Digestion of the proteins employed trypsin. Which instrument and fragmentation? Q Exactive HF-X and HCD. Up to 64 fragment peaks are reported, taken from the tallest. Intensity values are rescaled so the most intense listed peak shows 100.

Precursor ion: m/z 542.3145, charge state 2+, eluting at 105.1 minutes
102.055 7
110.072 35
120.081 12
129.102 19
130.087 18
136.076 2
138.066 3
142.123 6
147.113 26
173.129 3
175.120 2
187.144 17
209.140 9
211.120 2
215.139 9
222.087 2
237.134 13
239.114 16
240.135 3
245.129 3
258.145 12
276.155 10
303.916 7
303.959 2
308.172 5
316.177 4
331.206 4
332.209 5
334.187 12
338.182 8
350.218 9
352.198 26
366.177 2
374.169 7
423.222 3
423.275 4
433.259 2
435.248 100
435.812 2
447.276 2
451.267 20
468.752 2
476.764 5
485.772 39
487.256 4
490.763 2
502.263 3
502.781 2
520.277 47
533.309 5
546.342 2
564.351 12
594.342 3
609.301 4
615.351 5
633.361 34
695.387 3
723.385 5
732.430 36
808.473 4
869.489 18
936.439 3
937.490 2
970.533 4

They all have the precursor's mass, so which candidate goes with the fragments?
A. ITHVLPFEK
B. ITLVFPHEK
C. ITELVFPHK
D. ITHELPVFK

Answer: A
The counts of b and y ions that match are 16 for A, 8 for B, 6 for C and 8 for D.

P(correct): 99%
Matched peaks:
mz,ion
102.055,imm(E)
110.072,imm(H)
120.081,imm(F)
129.102,y1-H2O
130.087,y1-NH3
147.113,y1
187.144,a2
209.140,HV-CO internal
211.120,TH-CO internal
215.139,b2
237.134,HV internal
239.114,TH internal
245.129,PF internal
258.145,y2-H2O
276.155,y2
331.206,b6²⁺
334.187,b3-H2O
338.182,THV internal
350.218,HVL internal
352.198,b3
374.169,PFE internal
423.222,y3
423.275,a4
433.259,b4-H2O
435.248,y7²⁺
451.267,b4
476.764,y8-H2O²⁺
485.772,y8²⁺
487.256,LPFE internal
502.263,y4-H2O
520.277,y4
533.309,parent-H2O²⁺
546.342,b5-H2O
564.351,b5
615.351,y5-H2O
633.361,y5
732.430,y6
808.473,b7
869.489,y7
970.533,y8